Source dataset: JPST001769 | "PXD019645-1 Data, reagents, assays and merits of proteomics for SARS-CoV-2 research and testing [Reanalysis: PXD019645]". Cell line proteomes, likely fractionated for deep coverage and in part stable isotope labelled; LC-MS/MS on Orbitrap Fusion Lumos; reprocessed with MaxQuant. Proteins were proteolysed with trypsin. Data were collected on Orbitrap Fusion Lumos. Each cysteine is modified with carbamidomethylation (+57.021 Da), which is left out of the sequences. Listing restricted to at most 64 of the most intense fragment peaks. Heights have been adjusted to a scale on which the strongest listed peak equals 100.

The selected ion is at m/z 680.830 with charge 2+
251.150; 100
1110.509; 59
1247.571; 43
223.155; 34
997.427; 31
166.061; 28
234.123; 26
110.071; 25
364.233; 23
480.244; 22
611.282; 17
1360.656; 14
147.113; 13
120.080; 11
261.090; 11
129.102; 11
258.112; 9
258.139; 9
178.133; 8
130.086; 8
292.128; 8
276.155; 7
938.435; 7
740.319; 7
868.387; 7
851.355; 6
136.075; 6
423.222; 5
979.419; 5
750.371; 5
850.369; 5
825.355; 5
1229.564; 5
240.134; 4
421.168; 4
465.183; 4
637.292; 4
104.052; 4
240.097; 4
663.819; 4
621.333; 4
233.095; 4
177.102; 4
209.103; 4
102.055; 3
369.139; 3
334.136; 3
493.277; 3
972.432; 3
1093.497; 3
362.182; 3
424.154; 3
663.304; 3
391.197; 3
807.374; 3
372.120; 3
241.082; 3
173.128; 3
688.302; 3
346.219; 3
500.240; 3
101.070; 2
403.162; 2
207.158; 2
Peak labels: 147.113 = y(1); 276.155 = y(2); 423.222 = y(3); 480.244 = y(4); 611.282 = y(5); 740.319 = y(6); 868.387 = y(7); 997.427 = y(8); 1110.509 = y(9); 1247.571 = y(10); 251.150 = b(2); 364.233 = b(3); 493.277 = b(4); 621.333 = b(5); 750.371 = b(6); 938.435 = b(8); 129.102 = y(1)-H2O; 130.086 = y(1)-NH3; 850.369 = y(7)-H2O; 851.355 = y(7)-NH3; 979.419 = y(8)-H2O; 1229.564 = y(10)-H2O; 346.219 = b(3)-H2O; 223.155 = a(2); 1360.656 = prec; 233.095 = int. EM-CO; 261.090 = int. EM; 334.136 = int. GFE; 465.183 = int. EMGF; 101.070 = imm(Q); 102.055 = imm(E); 104.052 = imm(M); 110.071 = imm(H); 120.080 = imm(F)
Possible sequences:
* LHLEQEMGFEK	almost certain, 99%
Molecular formula: C60H93N15O19S | Theoretical neutral mass: 1359.6493 Da | Intensity explained: 75% | Bonds covered: 10 of 10 | Observed mass: 1359.645 Da | Order not fixed by the main ion series: none